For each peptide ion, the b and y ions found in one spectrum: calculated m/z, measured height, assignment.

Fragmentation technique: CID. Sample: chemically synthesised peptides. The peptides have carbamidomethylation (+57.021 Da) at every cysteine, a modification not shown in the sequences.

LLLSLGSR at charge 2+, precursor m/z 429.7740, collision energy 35
227.175 410 b2
262.151 20 y2
316.690 40 y6 2+
319.172 250 y3
340.259 120 b3
519.289 300 y5
540.376 120 b5
597.397 10 b6
632.373 999 y6
745.457 20 y7

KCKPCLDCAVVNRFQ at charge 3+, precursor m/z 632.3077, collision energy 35
225.627 61 y3 2+
289.133 61 b2
294.145 61 y2
332.182 30 y5 2+
394.201 30 b6 2+
417.228 91 b3
450.246 91 y3
451.715 424 b7 2+
497.250 61 y8 2+
514.281 61 b4
531.730 151 b8 2+
554.764 61 y9 2+
564.289 545 y4
567.249 363 b9 2+
611.306 61 y10 2+
616.783 878 b10 2+
663.357 999 y5
666.317 212 b11 2+
674.311 30 b5
739.848 272 y12 2+
762.426 636 y6
787.395 91 b6
801.389 182 b13 2+
803.895 61 y13 2+
833.463 242 y7
874.923 515 b14 2+
883.910 424 y14 2+
902.422 61 b7
993.493 272 y8
1062.453 61 b8
1108.520 30 y9

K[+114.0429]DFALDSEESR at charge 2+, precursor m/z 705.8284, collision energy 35
262.151 210 y2
358.172 340 b2
391.194 160 y3
446.214 60 b7 2+
505.241 360 b3
510.735 10 b8 2+
520.236 140 y4
527.246 10 y9 2+
575.257 20 b9 2+
576.278 350 b4
607.268 789 y5
618.773 10 b10 2+
689.362 529 b5
722.295 999 y6
804.389 300 b6
835.379 919 y7
891.421 50 b7
906.416 799 y8
1020.463 80 b8
1053.485 979 y9
1149.506 160 b9
1168.512 160 y10
1236.538 30 b10